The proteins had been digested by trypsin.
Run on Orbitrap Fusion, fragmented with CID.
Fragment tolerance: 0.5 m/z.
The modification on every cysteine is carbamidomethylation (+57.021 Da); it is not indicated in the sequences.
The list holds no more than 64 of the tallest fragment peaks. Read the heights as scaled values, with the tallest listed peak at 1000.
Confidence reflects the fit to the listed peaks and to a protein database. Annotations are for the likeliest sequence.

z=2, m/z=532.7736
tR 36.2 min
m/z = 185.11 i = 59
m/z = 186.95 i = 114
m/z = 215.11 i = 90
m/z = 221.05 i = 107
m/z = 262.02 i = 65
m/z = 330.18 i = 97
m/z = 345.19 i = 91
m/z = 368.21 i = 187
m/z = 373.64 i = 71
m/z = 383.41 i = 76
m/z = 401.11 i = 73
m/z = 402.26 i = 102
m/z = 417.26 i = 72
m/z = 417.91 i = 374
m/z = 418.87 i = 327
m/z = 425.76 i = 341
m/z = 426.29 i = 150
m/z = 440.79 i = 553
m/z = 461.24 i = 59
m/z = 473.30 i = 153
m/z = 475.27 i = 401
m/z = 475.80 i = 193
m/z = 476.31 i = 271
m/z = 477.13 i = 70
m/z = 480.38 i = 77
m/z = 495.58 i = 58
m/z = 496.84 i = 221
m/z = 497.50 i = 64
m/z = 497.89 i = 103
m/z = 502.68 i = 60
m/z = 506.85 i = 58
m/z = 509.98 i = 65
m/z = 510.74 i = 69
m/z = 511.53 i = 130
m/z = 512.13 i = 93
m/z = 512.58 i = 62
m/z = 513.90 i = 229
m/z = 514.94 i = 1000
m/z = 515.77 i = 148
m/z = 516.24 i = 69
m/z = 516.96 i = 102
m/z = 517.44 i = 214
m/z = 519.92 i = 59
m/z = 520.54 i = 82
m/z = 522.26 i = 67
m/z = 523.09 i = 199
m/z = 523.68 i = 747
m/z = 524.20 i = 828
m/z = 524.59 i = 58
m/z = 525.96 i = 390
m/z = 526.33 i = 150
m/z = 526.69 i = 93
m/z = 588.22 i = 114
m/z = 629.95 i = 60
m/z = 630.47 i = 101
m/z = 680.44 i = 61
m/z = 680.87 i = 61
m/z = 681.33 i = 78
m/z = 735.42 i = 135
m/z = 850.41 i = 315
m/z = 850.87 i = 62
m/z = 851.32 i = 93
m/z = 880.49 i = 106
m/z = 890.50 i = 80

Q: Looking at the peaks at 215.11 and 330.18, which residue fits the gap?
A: Difference 115.07, in line with aspartate (D) (residue mass 115.03).

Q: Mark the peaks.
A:
524.20 → precursor-H2O 2+
475.27 → y8 2+
425.76 → y7 2+
850.41 → y7
368.21 → y6 2+
473.30 → y4
735.42 → y6
186.95 → a2
588.22 → y5
330.18 → b3
345.19 → y3
215.11 → b2
890.50 → b8

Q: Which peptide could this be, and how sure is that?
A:
1. DVDFDKVAR: 99%

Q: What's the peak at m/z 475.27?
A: m/z 475.27 represents y8 2+, namely the last 8 residues (VDFDKVAR), charge 2+.

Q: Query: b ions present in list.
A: b2, b3 and b8.

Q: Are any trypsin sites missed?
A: The sequence shows 1: after K6.

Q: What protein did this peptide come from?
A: ATP-dependent zinc metalloprotease FTSH 1, chloroplastic (FTSH1, Q39102), residues 453 to 461 (shared; other genes: 1).